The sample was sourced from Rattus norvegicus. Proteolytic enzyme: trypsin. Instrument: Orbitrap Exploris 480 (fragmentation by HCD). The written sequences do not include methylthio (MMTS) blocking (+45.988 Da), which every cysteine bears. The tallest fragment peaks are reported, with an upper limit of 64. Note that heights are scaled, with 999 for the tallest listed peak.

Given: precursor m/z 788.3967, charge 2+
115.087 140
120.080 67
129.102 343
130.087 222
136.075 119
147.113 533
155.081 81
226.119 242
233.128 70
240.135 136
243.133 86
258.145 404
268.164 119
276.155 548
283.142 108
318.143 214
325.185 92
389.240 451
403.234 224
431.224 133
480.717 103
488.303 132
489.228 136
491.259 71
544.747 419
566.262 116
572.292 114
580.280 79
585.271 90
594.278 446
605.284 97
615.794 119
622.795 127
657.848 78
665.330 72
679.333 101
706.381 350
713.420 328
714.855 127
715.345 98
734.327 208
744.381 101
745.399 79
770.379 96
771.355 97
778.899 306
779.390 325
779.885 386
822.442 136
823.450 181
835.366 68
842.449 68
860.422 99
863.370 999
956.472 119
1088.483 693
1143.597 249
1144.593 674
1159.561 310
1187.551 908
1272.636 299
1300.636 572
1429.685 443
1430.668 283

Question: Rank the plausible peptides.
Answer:
1. RYGPMEEPQVIEK - 99%

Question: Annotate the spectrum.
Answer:
863.370  b7
1187.551  b10
1088.483  b9
1300.636  b11
276.155  y2
147.113  y1
389.240  y3
594.278  b10 2+
1429.685  b12
544.747  b9 2+
258.145  y2-H2O
779.885  precursor-NH3 2+
129.102  y1-H2O
713.420  y6
779.390  precursor-H2O 2+
1159.561  a10
1272.636  a11
226.119  PQ internal
130.087  y1-NH3
318.143  YGP internal
734.327  b6
488.303  y4
136.075  Y immonium
480.717  b8 2+
715.345  b12 2+
605.284  b5
325.185  PQV internal
585.271  b10-H2O 2+
243.133  IE internal
155.081  GP internal
842.449  y7

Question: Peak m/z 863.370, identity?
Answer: The peak at m/z 863.370 comes from b7, that is, the first 7 residues (RYGPMEE), charge 1+.

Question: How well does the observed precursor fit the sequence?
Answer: Calculated m/z 788.3954 implies an error of +1.6 ppm.